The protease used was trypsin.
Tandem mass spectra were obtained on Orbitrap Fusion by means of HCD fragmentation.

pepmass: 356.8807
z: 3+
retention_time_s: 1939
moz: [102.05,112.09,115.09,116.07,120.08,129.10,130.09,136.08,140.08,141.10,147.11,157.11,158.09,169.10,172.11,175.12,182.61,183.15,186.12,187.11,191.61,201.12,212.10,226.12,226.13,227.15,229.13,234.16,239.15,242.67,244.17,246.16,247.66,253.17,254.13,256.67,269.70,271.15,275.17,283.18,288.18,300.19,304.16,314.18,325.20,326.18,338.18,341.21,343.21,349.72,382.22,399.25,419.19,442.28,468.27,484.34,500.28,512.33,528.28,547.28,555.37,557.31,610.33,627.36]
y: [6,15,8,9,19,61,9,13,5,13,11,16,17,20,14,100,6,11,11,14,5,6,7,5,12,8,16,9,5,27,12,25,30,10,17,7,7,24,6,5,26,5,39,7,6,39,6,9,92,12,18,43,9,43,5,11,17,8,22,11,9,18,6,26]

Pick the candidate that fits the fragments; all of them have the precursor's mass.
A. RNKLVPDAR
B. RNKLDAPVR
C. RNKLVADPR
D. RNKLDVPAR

Select D (RNKLDVPAR).

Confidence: 99%
Assigned peaks: 175.12 = y1; 246.16 = y2; 343.21 = y3; 172.11 = y3²⁺; 442.28 = y4; 557.31 = y5; 271.15 = b2; 399.25 = b3; 512.33 = b4; 256.67 = b4²⁺; 627.36 = b5; 314.18 = b5²⁺; 157.11 = y1-H2O; 158.09 = y1-NH3; 229.13 = y2-NH3; 325.20 = y3-H2O; 326.18 = y3-NH3; 254.13 = b2-NH3; 382.22 = b3-NH3; 191.61 = b3-NH3²⁺; 247.66 = b4-H2O²⁺; 610.33 = b5-NH3; 484.34 = a4; 141.10 = internal PA-CO; 169.10 = internal PA; 112.09 = immonium R-NH3